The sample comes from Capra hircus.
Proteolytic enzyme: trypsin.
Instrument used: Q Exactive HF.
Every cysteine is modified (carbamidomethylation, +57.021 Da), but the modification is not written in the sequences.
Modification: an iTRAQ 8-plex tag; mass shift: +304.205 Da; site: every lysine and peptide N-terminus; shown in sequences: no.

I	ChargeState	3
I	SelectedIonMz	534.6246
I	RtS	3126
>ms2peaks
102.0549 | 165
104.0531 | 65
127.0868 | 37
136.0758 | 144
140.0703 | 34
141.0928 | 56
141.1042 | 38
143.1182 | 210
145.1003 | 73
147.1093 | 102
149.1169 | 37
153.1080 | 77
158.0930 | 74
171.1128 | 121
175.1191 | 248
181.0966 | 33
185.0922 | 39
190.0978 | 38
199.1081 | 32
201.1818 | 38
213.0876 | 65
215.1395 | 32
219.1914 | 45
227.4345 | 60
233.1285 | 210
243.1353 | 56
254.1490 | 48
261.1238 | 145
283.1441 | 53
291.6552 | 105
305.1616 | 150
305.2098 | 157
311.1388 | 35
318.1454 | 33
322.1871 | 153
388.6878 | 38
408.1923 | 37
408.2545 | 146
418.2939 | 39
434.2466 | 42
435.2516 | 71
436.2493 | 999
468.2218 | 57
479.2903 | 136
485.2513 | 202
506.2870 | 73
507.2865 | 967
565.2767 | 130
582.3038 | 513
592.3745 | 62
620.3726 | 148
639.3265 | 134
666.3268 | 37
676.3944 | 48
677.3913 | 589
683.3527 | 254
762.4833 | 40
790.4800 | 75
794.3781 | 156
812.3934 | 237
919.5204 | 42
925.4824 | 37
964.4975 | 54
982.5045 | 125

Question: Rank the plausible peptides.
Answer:
1) MALGLETPYFR, very strong, 99%

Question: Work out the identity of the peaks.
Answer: 175.12 -> y1, 322.19 -> y2, 485.25 -> y3, 582.30 -> y4, 291.66 -> y4(2+), 683.35 -> y5, 812.39 -> y6, 925.48 -> y7, 982.50 -> y8, 436.25 -> b1, 507.29 -> b2, 620.37 -> b3, 677.39 -> b4, 790.48 -> b5, 919.52 -> b6, 158.09 -> y1-17, 305.16 -> y2-17, 468.22 -> y3-17, 565.28 -> y4-17, 283.14 -> y4-17(2+), 666.33 -> y5-17, 794.38 -> y6-18, 964.50 -> y8-18, 408.25 -> a1, 479.29 -> a2, 592.37 -> a3, 762.48 -> a5, 143.12 -> internal-LG-28, 171.11 -> internal-LG, 181.10 -> internal-TP-18, 199.11 -> internal-TP, 215.14 -> internal-LE-28, 233.13 -> internal-PY-28, 243.14 -> internal-LE, 261.12 -> internal-PY, 311.14 -> internal-YF, 408.19 -> internal-PYF, 102.05 -> immonium E, 104.05 -> immonium M, 136.08 -> immonium Y, 305.21 -> tag ion

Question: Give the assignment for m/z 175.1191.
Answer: m/z 175.1191 = y1; the last residue (R), charge 1+.